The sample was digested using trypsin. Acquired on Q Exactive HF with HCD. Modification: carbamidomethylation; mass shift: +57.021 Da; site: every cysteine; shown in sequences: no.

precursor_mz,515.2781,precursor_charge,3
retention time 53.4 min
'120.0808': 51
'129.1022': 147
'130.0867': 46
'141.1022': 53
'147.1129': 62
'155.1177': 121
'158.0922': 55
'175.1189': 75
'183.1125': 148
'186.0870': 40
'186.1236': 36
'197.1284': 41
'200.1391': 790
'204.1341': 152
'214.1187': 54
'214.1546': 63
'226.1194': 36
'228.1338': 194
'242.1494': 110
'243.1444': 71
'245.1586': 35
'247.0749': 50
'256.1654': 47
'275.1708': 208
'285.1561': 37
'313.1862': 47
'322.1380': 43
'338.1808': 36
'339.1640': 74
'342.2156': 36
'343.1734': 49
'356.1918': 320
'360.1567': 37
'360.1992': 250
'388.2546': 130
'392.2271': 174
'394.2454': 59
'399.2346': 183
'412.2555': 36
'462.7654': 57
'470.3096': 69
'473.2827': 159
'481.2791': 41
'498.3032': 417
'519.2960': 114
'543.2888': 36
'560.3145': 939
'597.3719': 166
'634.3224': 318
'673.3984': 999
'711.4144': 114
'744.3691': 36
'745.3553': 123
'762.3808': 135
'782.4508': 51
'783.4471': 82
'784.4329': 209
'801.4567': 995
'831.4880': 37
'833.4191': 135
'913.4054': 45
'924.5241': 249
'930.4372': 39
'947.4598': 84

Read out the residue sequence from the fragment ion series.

The precursor ion (m/z 515.2781, charge 3+) has a neutral mass of 1542.812 Da.

The y series goes from the C-terminus, and its starting value is water plus a proton (19.018):
y1 147.1129: +128.0951 = K
y2 204.1341: +57.0212 = G
y3 275.1708: +71.0367 = A
y4 388.2546: +113.0838 = L/I
y5 519.2960: +131.0414 = M
y6 634.3224: +115.0264 = D
y7 762.3808: +128.0584 = Q
y8 833.4191: +71.0383 = A
y9 947.4598: +114.0407 = N
Between the last y ion and the whole peptide (MH+): 596.36 = an open gap

b ladder, starting at 1.007 for a proton, read from the N-terminus:
b2 243.1444: +242.1371 = a gap, perhaps E + L/I, or K + N
b? 399.2346: +156.0902 = a gap, perhaps R, or G + V
b? 498.3032: +99.0686 = V
b? 597.3719: +99.0687 = V
b? 711.4144: +114.0425 = N
b? 782.4508: +71.0364 = A

Sequence with mass gaps: <242.1371><156.0902>VVNAQDMLAGK. Each L may be isoleucine.

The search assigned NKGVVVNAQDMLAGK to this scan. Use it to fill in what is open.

NK accounts for the 242.1371 gap (calc. 242.138).
GV accounts for the 156.0902 gap (calc. 156.090).
Peptide mass: 1542.819 Da (calculated).

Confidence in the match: firm, 99%
Assignments: y1-H2O = 129.1022, y1-NH3 = 130.0867, y1 = 147.1129, y2-H2O = 186.1236, y2 = 204.1341, b2-NH3 = 226.1194, internal LAG = 242.1494, b2 = 243.1444, internal GVV = 256.1654, y3 = 275.1708, internal VNA = 285.1561, internal VVN = 313.1862, internal DML = 360.1567, y4 = 388.2546, b4 = 399.2346, internal VVVN = 412.2555, a5 = 470.3096, b5-NH3 = 481.2791, b5 = 498.3032, y5 = 519.2960, b6 = 597.3719, y6 = 634.3224, b7 = 711.4144, y7-H2O = 744.3691, y7-NH3 = 745.3553, y7 = 762.3808, b8 = 782.4508, y8 = 833.4191, y9-NH3 = 930.4372, y9 = 947.4598
Another precursor seems to contribute: NLQISLGQR/2 at m/z 514.80, with y1 = 175.1189, b2 = 228.1338, b3 = 356.1918, y3 = 360.1992, y4 = 473.2827, y5 = 560.3145, y6 = 673.3984, y7 = 801.4567